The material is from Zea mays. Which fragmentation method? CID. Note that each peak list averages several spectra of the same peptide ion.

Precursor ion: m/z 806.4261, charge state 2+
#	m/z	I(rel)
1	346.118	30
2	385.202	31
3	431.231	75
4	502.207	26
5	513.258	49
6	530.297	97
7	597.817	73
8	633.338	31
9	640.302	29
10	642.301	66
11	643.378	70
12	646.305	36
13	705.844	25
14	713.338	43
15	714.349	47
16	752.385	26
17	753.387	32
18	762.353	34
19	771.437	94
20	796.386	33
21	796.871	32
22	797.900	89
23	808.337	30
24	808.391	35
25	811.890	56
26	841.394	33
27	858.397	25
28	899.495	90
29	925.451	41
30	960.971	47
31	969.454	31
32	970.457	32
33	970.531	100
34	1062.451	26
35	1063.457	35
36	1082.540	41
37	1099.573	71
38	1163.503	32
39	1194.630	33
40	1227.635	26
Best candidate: LAAEQEAQQIVNAAR
Reliability: 0.99
Modifications: none
Theoretical neutral mass: 1610.8376 Da
Backbone bonds with an ion: 9 of 14
Stretches of unproven order: L1-A2, A3-E4, N12-R15
Fragment ions: b4 385.202, y4 431.231, b5 513.258, y5 530.297, b6 642.301, y6 643.378, y13-17^2 705.844, b7 713.338, y13^2 714.349, y7 771.437, precursor-17^2 797.900, b8 841.394, y8 899.495, b9 969.454, b9 isotope 970.457, y9 970.531, b10 1082.540, y10 1099.573, y11 1227.635